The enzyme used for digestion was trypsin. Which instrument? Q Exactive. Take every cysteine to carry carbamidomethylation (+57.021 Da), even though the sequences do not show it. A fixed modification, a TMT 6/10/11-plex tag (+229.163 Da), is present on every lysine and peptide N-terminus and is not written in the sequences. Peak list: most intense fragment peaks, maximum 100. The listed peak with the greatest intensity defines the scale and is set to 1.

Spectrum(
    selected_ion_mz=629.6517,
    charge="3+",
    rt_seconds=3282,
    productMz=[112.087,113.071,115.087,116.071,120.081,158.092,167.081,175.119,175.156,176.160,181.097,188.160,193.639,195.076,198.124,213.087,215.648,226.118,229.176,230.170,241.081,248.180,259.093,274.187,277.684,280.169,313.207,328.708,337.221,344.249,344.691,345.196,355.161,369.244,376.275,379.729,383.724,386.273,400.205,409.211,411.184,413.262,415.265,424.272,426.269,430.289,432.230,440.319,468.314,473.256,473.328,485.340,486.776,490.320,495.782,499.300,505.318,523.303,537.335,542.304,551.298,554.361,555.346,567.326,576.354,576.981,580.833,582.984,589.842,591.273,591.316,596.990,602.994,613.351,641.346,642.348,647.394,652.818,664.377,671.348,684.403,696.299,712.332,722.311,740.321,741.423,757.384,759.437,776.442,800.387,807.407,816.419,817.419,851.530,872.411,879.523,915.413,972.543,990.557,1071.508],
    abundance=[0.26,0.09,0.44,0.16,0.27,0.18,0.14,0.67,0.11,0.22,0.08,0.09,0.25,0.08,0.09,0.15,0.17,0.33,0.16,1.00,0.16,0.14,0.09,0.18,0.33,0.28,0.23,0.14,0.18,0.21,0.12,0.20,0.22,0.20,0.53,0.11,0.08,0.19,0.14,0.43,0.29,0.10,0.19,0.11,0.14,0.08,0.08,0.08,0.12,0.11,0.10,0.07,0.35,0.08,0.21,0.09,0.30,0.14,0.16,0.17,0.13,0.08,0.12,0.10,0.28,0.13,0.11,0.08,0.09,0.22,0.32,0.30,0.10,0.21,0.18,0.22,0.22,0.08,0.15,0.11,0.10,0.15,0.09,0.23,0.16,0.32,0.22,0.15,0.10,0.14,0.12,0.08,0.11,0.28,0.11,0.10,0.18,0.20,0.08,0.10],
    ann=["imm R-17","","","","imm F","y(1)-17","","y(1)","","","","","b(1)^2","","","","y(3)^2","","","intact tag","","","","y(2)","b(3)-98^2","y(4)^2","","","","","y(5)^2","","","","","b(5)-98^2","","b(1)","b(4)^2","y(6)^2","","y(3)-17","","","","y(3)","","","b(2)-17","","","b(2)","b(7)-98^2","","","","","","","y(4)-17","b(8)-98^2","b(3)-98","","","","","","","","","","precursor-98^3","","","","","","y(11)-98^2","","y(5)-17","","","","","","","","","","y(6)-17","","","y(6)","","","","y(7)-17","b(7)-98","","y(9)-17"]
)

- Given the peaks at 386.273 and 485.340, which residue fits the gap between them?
  They sit 99.067 apart, and that matches valine (V) (residue mass 99.068).

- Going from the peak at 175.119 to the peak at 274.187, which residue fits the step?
  The residue mass of valine (V) is 99.068, which matches the gap of 99.068.

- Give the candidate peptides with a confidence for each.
  RVS(+79.97)FGVDEEERVR - 99%

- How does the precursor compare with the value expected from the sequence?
  Error +4.4 ppm vs. calculated m/z 629.6490.

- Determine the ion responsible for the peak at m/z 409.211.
  The ion y(6)^2 gives the peak at m/z 409.211; it corresponds to the last 6 residues (EEERVR), charge 2+.

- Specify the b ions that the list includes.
  b1, b2 and b4.

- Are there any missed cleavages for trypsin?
  The enzyme failed to cut after R1 and R11, giving a count of 2.